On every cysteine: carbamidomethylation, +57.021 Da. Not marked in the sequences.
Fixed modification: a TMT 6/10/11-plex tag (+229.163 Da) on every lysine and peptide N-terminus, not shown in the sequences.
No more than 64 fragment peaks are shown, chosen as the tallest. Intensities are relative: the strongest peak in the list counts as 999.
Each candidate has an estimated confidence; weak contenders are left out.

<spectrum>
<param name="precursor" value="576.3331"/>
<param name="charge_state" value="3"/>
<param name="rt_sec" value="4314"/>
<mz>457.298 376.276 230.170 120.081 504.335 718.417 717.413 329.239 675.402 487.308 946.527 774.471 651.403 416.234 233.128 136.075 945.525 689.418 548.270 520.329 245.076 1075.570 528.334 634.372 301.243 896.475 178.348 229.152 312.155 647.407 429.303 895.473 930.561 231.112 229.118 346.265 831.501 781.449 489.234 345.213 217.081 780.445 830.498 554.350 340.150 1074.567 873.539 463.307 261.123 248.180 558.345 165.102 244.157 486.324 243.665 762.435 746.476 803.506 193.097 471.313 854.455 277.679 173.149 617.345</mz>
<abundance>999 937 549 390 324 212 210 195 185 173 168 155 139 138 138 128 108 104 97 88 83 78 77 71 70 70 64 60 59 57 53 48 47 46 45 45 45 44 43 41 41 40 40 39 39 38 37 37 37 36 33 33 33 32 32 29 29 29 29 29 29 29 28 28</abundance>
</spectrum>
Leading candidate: LQGFVVGYNGSK
Est. probability: 99%
Modified residues: only the fixed ones
Chemical formula: C74[13C]8H129N17[15N]2O21
Monoisotopic mass: 1725.9820 Da
Precursor error: -2.6 ppm
Share of listed intensity explained: 39%
Cleavages seen: 10 of 11
Order not fixed by the main ion series: L1-Q2
Identified fragments:
- imm F, 120.081
- imm Y, 136.075
- intact tag, 230.170
- y1, 376.276
- y2, 463.307
- b2, 471.313
- y3, 520.329
- b3, 528.334
- y4-NH3, 617.345
- y4, 634.372
- a4, 647.407
- b4, 675.402
- a5, 746.476
- b5, 774.471
- y6, 854.455
- b6, 873.539
- b7, 930.561

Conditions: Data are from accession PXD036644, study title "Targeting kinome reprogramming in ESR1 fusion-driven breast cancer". Organisms in this study: Homo sapiens and Mus musculus. Conditions of this sample: material: patient-derived xenograft tumor; clinical group: ER-positive breast cancer; fraction: 04. Enzymatic digestion was performed using trypsin. Spectra were recorded on LTQ Orbitrap using HCD fragmentation.